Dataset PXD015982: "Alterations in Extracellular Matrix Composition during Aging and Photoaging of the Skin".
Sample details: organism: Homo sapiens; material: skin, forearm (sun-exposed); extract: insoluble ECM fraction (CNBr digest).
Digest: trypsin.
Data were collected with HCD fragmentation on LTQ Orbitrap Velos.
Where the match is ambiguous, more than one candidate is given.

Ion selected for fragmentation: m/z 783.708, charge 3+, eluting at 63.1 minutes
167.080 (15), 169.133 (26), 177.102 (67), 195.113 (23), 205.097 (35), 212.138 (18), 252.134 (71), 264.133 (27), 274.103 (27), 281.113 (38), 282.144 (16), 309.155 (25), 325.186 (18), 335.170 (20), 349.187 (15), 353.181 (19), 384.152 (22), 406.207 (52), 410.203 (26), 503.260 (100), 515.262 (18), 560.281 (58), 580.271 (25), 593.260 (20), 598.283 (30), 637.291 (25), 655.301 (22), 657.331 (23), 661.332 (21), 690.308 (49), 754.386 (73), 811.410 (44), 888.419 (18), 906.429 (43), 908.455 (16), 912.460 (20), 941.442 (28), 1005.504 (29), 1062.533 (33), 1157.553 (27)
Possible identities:
1. TGDAGPVGPPGPPGPPGPPGPPSAGFD (90%)
Elemental formula: C106H153N27O34; Calculated mass: 2348.1073 Da; Cleavages seen: 9 of 26; Measured neutral mass: 2348.102 Da
Identified fragments:
| m/z | ion |
|---|---|
| 252.134 | GPP internal |
| 264.133 | PPS-H2O internal |
| 274.103 | b3 |
| 281.113 | y2 |
| 282.144 | PPS internal |
| 309.155 | GPPG internal |
| 325.186 | AGPV internal |
| 349.187 | PPGP internal |
| 353.181 | PPSA internal |
| 384.152 | b5-H2O |
| 406.207 | PGPPG internal |
| 410.203 | PPSAG internal |
| 503.260 | PPGPPG internal |
| 580.271 | b7-H2O |
| 593.260 | y6 |
| 598.283 | b7 |
| 637.291 | b8-H2O |
| 655.301 | b8 |
| 690.308 | y7 |
| 888.419 | b11-H2O |
| 906.429 | b11 |
| 941.442 | y10 |
| 1157.553 | b14 |